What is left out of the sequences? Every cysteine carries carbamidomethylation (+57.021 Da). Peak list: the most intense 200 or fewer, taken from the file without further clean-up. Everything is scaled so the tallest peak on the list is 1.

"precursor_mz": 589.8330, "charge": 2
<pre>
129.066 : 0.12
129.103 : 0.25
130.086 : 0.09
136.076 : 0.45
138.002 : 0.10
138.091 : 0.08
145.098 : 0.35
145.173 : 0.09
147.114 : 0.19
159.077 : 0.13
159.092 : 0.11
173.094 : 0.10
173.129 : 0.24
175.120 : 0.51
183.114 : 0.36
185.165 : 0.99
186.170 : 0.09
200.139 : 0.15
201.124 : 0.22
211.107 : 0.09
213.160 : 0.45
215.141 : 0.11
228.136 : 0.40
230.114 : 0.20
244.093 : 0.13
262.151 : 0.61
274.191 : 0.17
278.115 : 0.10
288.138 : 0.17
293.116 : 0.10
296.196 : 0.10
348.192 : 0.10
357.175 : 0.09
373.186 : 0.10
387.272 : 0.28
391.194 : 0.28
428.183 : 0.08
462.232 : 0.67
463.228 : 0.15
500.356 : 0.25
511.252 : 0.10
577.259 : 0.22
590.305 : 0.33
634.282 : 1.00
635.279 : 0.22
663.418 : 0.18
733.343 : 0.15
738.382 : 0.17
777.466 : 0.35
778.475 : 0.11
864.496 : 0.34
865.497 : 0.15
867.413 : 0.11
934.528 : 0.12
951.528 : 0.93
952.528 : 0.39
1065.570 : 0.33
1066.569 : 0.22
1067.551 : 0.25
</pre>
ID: LNSSNYLLVR
Estimated probability: 99%
Not ruled out: n/a
PTMs: none
Molecular formula: C52H87N15O16
Calculated monoisotopic mass: 1177.6455 Da
Error: +5.0 ppm
Bonds covered: 9 of 9
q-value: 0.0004
Neutral mass: 1177.651 Da
Order not shown by the fragments: none
Peaks accounted for: 136.076 is Imm-Y | 175.120 is y1 | 200.139 is a2 | 211.107 is b2-NH3 | 228.136 is b2 | 274.191 is y2 | 387.272 is y3 | 500.356 is y4 | 663.418 is y5 | 777.466 is y6 | 778.475 is y6 13C | 864.496 is y7 | 865.497 is y7 13C | 951.528 is y8 | 952.528 is y8 13C | 1065.570 is y9 | 1066.569 is y9 13C

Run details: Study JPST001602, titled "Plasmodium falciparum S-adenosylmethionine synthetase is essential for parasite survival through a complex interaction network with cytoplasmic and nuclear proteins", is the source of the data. Sample details: organism: Plasmodium falciparum; strain: NF54; extract: streptavidin pull-down of biotinylated proteins; method: nanoLC-MS/MS Orbitrap Exploris 480 DDA positive mode. Proteolysis was carried out with trypsin. The experiment used HCD for fragmentation.